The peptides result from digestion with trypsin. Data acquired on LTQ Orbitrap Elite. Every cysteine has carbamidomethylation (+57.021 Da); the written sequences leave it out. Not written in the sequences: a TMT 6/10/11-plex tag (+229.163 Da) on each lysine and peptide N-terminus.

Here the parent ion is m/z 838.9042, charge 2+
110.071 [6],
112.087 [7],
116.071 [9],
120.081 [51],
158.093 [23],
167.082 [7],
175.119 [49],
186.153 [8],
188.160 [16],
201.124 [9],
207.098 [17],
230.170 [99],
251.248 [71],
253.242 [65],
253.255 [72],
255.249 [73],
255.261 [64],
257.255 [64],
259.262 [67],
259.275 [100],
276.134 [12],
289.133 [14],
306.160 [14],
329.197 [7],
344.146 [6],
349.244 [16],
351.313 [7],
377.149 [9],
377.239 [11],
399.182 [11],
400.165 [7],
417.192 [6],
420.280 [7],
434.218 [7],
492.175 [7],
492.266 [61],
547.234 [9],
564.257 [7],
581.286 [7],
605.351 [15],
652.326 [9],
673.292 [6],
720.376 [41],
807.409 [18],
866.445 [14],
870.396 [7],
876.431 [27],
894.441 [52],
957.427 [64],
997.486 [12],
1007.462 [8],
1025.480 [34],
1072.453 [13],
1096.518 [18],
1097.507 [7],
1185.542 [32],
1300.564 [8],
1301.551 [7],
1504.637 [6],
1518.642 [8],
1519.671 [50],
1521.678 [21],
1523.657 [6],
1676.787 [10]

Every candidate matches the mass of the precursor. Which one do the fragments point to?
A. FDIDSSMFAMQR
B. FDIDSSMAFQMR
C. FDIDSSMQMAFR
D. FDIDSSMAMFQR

The answer is FDIDSSMAFQMR, option B. Matching b and y ions: 15 for A, 18 for B, 14 for C and 16 for D.

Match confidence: very strong
Assigned peaks: Imm-R-NH3 at 112.087, Imm-F at 120.081, y1-NH3+ at 158.093, y1+ at 175.119, cleaved tag at 230.170, y2-NH3+ at 289.133, y2+ at 306.160, internal-DID at 344.146, a1+ at 349.244, internal-SSMA at 377.149, b1+ at 377.239, y3-NH3+ at 417.192, y3+ at 434.218, b2+ at 492.266, y4-NH3+ at 564.257, y4+ at 581.286, b3+ at 605.351, y5+ at 652.326, b4+ at 720.376, b5+ at 807.409, a6+ at 866.445, y7+ at 870.396, b6-H2O+ at 876.431, b6+ at 894.441, y8+ at 957.427, a7+ at 997.486, b7-H2O+ at 1007.462, b7+ at 1025.480, y9+ at 1072.453, b8+ at 1096.518, y10+ at 1185.542, y11+ at 1300.564, parent+ at 1676.787